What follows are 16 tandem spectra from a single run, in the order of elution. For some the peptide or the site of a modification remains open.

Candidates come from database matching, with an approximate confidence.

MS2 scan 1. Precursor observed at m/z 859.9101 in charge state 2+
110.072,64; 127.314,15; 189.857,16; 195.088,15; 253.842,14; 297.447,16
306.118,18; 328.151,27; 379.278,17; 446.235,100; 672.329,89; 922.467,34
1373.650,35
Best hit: AHHGEAGHHLPEPSSR (confidence 90%)
Order taken from the database: A1-H3, G4-H8, H9-L10, P11-E12, P13-R16
Fragment ions:
- y(4)+, 446.235
- y(6)+, 672.329
- H immonium, 110.072
- y(13)+, 1373.650
- y(8)+, 922.467
- b(3)-H2O+, 328.151
- internal HG, 195.088

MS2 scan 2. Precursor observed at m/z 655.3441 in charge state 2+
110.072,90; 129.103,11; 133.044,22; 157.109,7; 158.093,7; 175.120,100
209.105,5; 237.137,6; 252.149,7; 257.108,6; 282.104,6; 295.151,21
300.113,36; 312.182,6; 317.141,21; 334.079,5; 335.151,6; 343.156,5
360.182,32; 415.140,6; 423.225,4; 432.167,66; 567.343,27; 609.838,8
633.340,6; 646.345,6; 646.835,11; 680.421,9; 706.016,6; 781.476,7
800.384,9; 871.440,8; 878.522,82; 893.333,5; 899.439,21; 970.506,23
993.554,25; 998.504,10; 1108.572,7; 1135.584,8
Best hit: C[Carbamidomethyl]RDPTLGVVHR (confidence 99%)
Order taken from the database: C1-R2
Fragment ions:
- y(1)+, 175.120
- H immonium, 110.072
- y(8)+, 878.522
- b(3)+, 432.167
- b(2)-NH3+, 300.113
- y(5)+, 567.343
- y(9)+, 993.554
- a(1)+, 133.044
- y(2)-NH3+, 295.151
- b(2)+, 317.141
- b(8)+, 899.439
- precursor-NH3++, 646.835
- b(9)+, 998.504
- y(6)+, 680.421
- b(7)+, 800.384
- b(10)+, 1135.584
- y(1)-H2O+, 157.109
- y(1)-NH3+, 158.093
- y(7)+, 781.476
- y(2)+, 312.182
- b(3)-NH3+, 415.140
- internal VH, 237.137
- precursor-H2O++, 646.345

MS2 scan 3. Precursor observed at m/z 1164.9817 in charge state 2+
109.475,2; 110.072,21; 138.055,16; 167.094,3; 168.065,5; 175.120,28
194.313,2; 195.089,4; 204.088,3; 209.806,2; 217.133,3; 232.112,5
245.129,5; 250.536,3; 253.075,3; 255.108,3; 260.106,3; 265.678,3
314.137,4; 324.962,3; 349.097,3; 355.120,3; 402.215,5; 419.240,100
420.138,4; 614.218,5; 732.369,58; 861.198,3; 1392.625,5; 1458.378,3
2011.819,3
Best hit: C[Carbamidomethyl]VC[Carbamidomethyl]HGHADAC[Carbamidomethyl]DAKDPTDPFR (confidence 90%)
Order taken from the database: C1-V2, H4-G5, H6-D8, A9-D14, P15-D17, P18-F19
Fragment ions:
- y(3)+, 419.240
- y(6)+, 732.369
- y(1)+, 175.120
- H immonium, 110.072
- b(5)+, 614.218
- y(3)-NH3+, 402.215
- internal PF, 245.129
- y(12)+, 1392.625
- a(2)+, 232.112
- b(3)+, 420.138
- internal HG, 195.089
- internal DPT, 314.137
- internal PF-CO, 217.133
- b(2)+, 260.106
- internal C[Carbamidomethyl]HG, 355.120
- internal HG-CO, 167.094

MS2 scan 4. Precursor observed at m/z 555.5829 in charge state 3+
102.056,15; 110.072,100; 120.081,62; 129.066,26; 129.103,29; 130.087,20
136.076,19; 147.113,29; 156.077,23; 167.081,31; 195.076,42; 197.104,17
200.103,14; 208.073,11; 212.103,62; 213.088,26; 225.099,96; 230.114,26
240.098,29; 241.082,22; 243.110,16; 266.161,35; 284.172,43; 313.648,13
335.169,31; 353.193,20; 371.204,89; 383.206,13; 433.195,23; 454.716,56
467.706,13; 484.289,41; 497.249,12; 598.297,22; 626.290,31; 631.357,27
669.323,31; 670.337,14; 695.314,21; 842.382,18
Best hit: QESVQLEENC[Carbamidomethyl]LC[Carbamidomethyl]R (confidence 60%)
Fragment ions:
- b(2)-H2O+, 240.098
- a(2)+, 230.114
- b(2)-NH3+, 241.082
- y(11)-H2O++, 695.314
- E immonium, 102.056

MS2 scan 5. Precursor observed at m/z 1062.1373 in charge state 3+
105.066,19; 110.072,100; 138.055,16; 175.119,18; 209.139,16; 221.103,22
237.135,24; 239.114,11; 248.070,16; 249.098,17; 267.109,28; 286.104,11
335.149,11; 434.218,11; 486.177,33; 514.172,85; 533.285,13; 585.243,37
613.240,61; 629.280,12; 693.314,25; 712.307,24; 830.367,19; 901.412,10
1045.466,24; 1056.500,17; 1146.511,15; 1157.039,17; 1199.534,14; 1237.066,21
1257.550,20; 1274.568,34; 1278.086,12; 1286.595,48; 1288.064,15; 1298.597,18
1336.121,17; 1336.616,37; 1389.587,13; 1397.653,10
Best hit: SC[Carbamidomethyl]EHVVC[Carbamidomethyl]PRPQSC[Carbamidomethyl]VVDQTGSAHC[Carbamidomethyl]VVC[Carbamidomethyl]R (confidence 99%)
Order taken from the database: S1-C2, E3-H4, P8-V15, G19-S20
Fragment ions:
- H immonium, 110.072
- b(4)+, 514.172
- b(5)+, 613.240
- y(22)++, 1286.595
- a(5)+, 585.243
- y(23)++ isotope, 1336.616
- y(11)+, 1274.568
- a(4)+, 486.177
- internal EH, 267.109
- y(5)+, 693.314
- y(9)+, 1045.466
- b(6)+, 712.307
- internal HV, 237.135
- y(21)++, 1237.066
- y(11)-NH3+, 1257.550
- y(6)+, 830.367
- y(1)+, 175.119
- internal EH-H2O, 249.098
- y(20)++, 1157.039
- y(23)++, 1336.121
- b(2)+, 248.070
- internal HV-CO, 209.139
- y(10)+, 1146.511
- y(4)+, 533.285
- y(12)+, 1389.587
- y(11)-NH3++, 629.280
- y(22)-NH3++, 1278.086
- internal EH-CO, 239.114
- y(2)+, 335.149
- y(3)+, 434.218
- y(7)+, 901.412

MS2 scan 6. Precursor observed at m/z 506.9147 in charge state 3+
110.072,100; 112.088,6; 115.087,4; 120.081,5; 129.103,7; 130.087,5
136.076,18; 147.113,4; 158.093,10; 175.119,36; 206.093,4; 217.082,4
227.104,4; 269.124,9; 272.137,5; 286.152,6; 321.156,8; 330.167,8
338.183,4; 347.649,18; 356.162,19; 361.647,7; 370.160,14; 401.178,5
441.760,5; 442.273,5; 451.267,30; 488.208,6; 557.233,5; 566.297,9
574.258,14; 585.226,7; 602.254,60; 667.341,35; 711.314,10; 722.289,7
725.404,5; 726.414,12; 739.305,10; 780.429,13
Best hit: RDESNHLTDLYR (confidence 99%)
Order taken from the database: R1-D2
Fragment ions:
- H immonium, 110.072
- b(5)+, 602.254
- y(1)+, 175.119
- y(5)+, 667.341
- y(3)+, 451.267
- Y immonium, 136.076
- a(5)+, 574.258
- b(6)++, 370.160
- y(6)+, 780.429
- y(1)-NH3+, 158.093
- y(4)+, 566.297
- y(2)-NH3+, 321.156
- internal LTD, 330.167
- b(6)-NH3++, 361.647
- b(6)-NH3+, 722.289
- b(5)-NH3+, 585.226
- R-NH3 immonium, 112.088
- b(4)+, 488.208
- b(2)+, 272.137
- b(3)+, 401.178
- y(2)+, 338.183
- internal ES, 217.082

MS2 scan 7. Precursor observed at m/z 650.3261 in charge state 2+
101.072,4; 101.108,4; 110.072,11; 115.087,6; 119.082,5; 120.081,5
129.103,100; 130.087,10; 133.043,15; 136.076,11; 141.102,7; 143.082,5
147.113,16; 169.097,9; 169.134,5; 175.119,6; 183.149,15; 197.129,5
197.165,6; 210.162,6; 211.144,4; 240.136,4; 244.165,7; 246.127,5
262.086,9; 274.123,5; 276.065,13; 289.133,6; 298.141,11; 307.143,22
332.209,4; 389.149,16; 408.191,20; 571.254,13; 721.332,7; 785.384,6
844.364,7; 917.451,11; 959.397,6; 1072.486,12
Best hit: KVIDC[Carbamidomethyl]LYTC[Carbamidomethyl]K (confidence 99%)
Order taken from the database: K1-V2, C5-L6
Fragment ions:
- y(1)-H2O+, 129.103
- y(2)+, 307.143
- y(3)+, 408.191
- internal IDC[Carbamidomethyl], 389.149
- y(1)+, 147.113
- C(cam) immonium, 133.043
- y(4)+, 571.254
- y(8)+, 1072.486
- Y immonium, 136.076
- y(1)-NH3+, 130.087
- y(6)+, 844.364
- y(7)+, 959.397
- b(2)-H2O+, 210.162
- y(2)-H2O+, 289.133
- a(1)+, 101.108
- b(2)-NH3+, 211.144

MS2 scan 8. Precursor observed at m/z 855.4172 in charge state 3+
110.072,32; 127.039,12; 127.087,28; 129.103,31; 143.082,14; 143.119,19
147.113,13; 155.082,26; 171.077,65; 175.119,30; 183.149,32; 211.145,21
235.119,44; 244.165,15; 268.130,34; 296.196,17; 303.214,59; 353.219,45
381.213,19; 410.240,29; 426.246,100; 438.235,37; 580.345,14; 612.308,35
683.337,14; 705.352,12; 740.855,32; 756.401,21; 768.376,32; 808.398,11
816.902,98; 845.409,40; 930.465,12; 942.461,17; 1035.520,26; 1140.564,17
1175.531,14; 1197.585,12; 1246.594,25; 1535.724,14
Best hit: unassigned

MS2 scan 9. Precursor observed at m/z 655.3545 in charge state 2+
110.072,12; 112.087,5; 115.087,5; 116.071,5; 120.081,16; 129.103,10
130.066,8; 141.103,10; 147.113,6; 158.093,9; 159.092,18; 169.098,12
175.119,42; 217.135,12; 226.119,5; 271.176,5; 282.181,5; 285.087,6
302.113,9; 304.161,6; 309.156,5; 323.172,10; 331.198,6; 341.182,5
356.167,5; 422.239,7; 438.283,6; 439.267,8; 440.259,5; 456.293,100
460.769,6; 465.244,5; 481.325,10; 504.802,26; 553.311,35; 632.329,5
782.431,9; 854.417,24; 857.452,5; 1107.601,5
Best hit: WDAPLRDPALR (confidence 90%)
Order taken from the database: W1-D2, A3-D7, P8-L10
Fragment ions:
- y(4)+, 456.293
- y(1)+, 175.119
- y(5)-H2O+, 553.311
- y(9)++, 504.802
- b(7)+, 854.417
- W immonium, 159.092
- internal AP, 169.098
- internal AP-CO, 141.103
- y(1)-NH3+, 158.093
- b(2)+, 302.113
- y(4)-NH3+, 439.267
- y(4)-H2O+, 438.283
- y(8)-NH3++, 460.769
- y(2)-NH3+, 271.176
- R-NH3 immonium, 112.087
- internal APL, 282.181

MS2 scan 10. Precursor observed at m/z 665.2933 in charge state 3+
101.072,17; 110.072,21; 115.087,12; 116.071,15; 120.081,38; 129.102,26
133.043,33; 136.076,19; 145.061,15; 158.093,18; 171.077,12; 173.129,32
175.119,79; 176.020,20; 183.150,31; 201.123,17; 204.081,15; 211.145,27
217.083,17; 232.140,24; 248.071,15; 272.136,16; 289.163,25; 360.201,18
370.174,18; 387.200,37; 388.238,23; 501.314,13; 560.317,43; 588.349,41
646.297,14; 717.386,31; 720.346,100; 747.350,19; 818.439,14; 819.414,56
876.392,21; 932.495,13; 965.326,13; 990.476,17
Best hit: TDSC[Carbamidomethyl]QGDSGGPLVC[Carbamidomethyl]SLQGR (confidence 99%)
Order taken from the database: T1-D2, S3-G10, S15-L16
Fragment ions:
- y(6)+, 720.346
- y(1)+, 175.119
- y(7)+, 819.414
- y(5)+, 560.317
- C(cam) immonium, 133.043
- y(2)+, 232.140
- y(3)+, 360.201
- y(1)-NH3+, 158.093
- Q immonium, 101.072
- b(2)+, 217.083
- b(10)+, 965.326
- y(8)+, 932.495

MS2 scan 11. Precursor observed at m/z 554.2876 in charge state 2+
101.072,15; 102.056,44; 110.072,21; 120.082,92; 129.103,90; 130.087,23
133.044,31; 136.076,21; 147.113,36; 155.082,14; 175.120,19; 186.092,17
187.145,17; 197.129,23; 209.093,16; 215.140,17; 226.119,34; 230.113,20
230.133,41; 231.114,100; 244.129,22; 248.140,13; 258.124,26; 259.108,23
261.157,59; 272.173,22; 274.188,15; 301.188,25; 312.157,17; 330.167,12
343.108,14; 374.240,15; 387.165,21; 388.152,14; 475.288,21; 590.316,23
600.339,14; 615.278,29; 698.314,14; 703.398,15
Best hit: QFELDTLNK (confidence 99%)
Order taken from the database: Q1-E3
Fragment ions:
- F immonium, 120.082
- y(1)-H2O+, 129.103
- y(2)+, 261.157
- E immonium, 102.056
- y(1)+, 147.113
- b(5)-H2O+, 615.278
- b(2)-H2O+, 258.124
- y(1)-NH3+, 130.087
- b(2)-NH3+, 259.108
- internal TL-H2O, 197.129
- y(5)+, 590.316
- y(2)-NH3+, 244.129
- y(4)+, 475.288
- b(3)-H2O+, 387.165
- internal TL, 215.140
- internal LDT-H2O, 312.157
- internal TL-CO, 187.145
- y(3)+, 374.240
- a(1)+, 101.072
- y(6)+, 703.398
- b(3)-NH3+, 388.152
- a(2)+, 248.140
- internal LDT, 330.167

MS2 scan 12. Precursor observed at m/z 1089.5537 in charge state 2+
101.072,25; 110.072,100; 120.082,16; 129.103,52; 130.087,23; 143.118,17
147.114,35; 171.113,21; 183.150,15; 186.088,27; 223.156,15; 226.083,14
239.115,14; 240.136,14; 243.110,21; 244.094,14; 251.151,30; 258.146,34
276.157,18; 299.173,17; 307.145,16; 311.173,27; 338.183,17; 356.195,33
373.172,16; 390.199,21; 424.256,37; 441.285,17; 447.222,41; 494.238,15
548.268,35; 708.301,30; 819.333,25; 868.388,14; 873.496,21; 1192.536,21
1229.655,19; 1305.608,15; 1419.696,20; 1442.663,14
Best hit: LGQGIGPIHLNEIQC[Carbamidomethyl]TGNEK (confidence 99%)
Order taken from the database: L1-G2, I5-I8, N11-E12, I13-Q14
Fragment ions:
- H immonium, 110.072
- y(1)-H2O+, 129.103
- y(4)+, 447.222
- y(1)+, 147.114
- y(5)+, 548.268
- y(2)-H2O+, 258.146
- b(4)+, 356.195
- y(6)+, 708.301
- internal IH, 251.151
- internal GQ, 186.088
- y(7)-NH3+, 819.333
- Q immonium, 101.072
- y(1)-NH3+, 130.087
- y(3)+, 390.199
- b(9)+, 873.496
- y(10)+, 1192.536
- internal GQG, 243.110
- b(2)+, 171.113
- b(12)+, 1229.655
- y(2)+, 276.157
- b(3)+, 299.173
- a(2)+, 143.118
- b(4)-H2O+, 338.183
- y(3)-NH3+, 373.172
- y(11)+, 1305.608
- internal HLNE, 494.238
- internal IH-CO, 223.156
- internal NE-H2O, 226.083
- y(12)+, 1442.663
- internal NE, 244.094

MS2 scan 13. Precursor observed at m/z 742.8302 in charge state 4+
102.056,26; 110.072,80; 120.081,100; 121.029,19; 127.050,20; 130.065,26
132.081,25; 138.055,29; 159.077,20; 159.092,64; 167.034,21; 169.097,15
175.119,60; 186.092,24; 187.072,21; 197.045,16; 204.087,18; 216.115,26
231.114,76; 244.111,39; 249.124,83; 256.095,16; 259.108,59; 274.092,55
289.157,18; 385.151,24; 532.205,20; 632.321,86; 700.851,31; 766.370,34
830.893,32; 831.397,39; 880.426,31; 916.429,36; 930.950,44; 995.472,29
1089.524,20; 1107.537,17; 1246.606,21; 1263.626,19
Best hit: EFGDTGEGWETVEMHPAYTEEELRR (confidence 90%)
Order taken from the database: E1-W9, P16-R24
Fragment ions:
- F immonium, 120.081
- y(10)++, 632.321
- a(2)+, 249.124
- H immonium, 110.072
- W immonium, 159.092
- y(1)+, 175.119
- b(2)-H2O+, 259.108
- y(15)++, 930.950
- internal GW, 244.111
- y(13)++ isotope, 831.397
- y(12)++, 766.370
- y(13)++, 830.893
- y(14)++, 880.426
- y(11)++, 700.851
- y(16)++, 995.472
- a(1)+, 102.056
- internal GW-CO, 216.115
- y(10)-NH3+, 1246.606
- internal GE, 187.072
- internal TG, 159.077
- b(5)-H2O+, 532.205
- y(10)+, 1263.626
- internal PA, 169.097

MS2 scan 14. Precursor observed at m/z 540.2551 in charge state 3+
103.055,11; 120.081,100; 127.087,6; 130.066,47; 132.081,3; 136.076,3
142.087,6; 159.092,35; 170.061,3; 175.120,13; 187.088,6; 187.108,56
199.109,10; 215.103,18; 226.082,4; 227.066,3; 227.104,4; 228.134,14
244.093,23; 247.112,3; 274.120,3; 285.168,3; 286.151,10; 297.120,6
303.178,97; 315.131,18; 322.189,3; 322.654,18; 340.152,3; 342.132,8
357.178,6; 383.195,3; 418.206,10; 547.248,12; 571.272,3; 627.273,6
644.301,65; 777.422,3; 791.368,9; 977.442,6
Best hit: DVINEAWFPEDQR (confidence 99%)
Order taken from the database: D1-V2, I3-E5
Fragment ions:
- F immonium, 120.081
- y(2)+, 303.178
- y(5)+, 644.301
- a(2)+, 187.108
- W immonium, 159.092
- internal NE, 244.093
- y(5)++, 322.654
- internal NEA, 315.131
- b(2)+, 215.103
- internal IN, 228.134
- y(1)+, 175.120
- y(4)+, 547.248
- internal PE-CO, 199.109
- y(3)+, 418.206
- y(2)-NH3+, 286.151
- y(6)+, 791.368
- internal PED, 342.132
- internal INE, 357.178
- y(5)-NH3+, 627.273
- internal NEA-H2O, 297.120
- y(7)+, 977.442
- internal PE, 227.104
- internal NE-H2O, 226.082
- b(5)+, 571.272
- y(2)-H2O+, 285.168

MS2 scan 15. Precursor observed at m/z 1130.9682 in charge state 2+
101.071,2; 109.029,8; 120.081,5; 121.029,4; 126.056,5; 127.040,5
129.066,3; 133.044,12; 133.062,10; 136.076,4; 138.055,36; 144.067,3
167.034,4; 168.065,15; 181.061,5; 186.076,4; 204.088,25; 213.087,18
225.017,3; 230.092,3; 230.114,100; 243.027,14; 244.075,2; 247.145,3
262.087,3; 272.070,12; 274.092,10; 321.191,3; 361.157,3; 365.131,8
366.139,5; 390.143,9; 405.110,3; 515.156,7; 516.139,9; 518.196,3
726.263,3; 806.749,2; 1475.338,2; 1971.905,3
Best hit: QC[Carbamidomethyl]EDLANFTENM[Oxidation]VVFGC[Carbamidomethyl]PN (confidence 60%)
Fragment ions:
- y(2)+, 230.114
- y(2)-NH3+, 213.087
- C(cam) immonium, 133.044
- b(2)-NH3+, 272.070
- y(1)+, 133.062
- b(4)-NH3+, 516.139
- y(3)+, 390.143
- internal FGC[Carbamidomethyl], 365.131
- b(4)-H2O+, 515.156
- F immonium, 120.081
- internal VF, 247.145
- internal C[Carbamidomethyl]ED, 405.110
- internal NM[Oxidation], 262.087
- internal NM[Oxidation]V, 361.157
- a(1)+, 101.071

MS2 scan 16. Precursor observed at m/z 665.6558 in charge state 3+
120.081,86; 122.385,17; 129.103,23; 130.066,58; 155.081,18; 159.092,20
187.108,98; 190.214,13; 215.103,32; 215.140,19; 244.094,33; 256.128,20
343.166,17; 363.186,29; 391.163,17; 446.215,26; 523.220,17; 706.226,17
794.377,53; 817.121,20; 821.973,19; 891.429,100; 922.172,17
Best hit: DVQDFWISLPGTLC[Carbamidomethyl]SEK (confidence 90%)
Order taken from the database: D1-V2, D4-L9, G11-L13, S15-K17
Fragment ions:
- y(8)+, 891.429
- a(2)+, 187.108
- F immonium, 120.081
- y(2)-NH3++, 130.066
- y(7)+, 794.377
- internal QD, 244.094
- b(2)+, 215.103
- y(3)+, 363.186
- y(8)++, 446.215
- y(1)-H2O+, 129.103
- W immonium, 159.092
- internal PGT, 256.128
- internal TL, 215.140
- internal PG, 155.081
- internal QDF, 391.163
- y(4)+, 523.220
- b(3)+, 343.166

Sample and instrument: Sample organism: Homo sapiens. Protease for the digest: trypsin. Fragmentation by HCD; spectra measured on Q Exactive.